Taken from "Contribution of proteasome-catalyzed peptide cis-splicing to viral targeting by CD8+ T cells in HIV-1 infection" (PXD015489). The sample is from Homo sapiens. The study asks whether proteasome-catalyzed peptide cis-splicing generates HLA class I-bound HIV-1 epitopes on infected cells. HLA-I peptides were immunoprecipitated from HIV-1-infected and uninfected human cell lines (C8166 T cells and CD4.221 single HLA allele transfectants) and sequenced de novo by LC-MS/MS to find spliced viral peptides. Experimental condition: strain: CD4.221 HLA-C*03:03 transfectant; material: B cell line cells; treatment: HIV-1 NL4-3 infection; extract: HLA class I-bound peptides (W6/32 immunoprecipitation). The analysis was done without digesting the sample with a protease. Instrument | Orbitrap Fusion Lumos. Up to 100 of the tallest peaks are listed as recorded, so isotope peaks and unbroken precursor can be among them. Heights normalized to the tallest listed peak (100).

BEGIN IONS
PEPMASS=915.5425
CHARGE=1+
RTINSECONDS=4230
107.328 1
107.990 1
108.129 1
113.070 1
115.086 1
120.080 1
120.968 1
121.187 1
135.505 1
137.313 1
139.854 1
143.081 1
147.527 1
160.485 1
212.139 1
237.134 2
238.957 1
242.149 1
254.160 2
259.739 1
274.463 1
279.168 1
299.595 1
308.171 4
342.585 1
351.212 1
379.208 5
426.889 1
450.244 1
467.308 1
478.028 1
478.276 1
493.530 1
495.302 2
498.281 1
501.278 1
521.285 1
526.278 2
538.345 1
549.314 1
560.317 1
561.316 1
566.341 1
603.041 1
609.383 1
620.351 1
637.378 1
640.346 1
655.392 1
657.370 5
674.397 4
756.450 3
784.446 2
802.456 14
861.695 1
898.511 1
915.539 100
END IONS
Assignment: AAVPRAAFL
Reliability: confident
Modified residues: none; Monoisotopic mass: 914.5338 Da; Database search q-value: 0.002; Protein: Endoplasmic reticulum resident protein 29 (ERP29, P30040); Taxon: Homo sapiens; Residues whose order the peaks leave open: P4-R5
Matched peaks: a2 at 115.09 | immonium F at 120.08 | b2 at 143.08 | b3 at 242.15 | y2 at 279.17 | a5 at 467.31 | b5-17 at 478.28 | b5 at 495.30 | a6 at 538.35 | b6-17 at 549.31 | y5-17 at 560.32 | y5-17 M+1 at 561.32 | b6 at 566.34 | a7 at 609.38 | b7-17 at 620.35 | b7 at 637.38 | y6-17 at 657.37 | y6 at 674.40 | a8 at 756.45 | b8 at 784.45 | precursor-17 at 898.51 | precursor at 915.54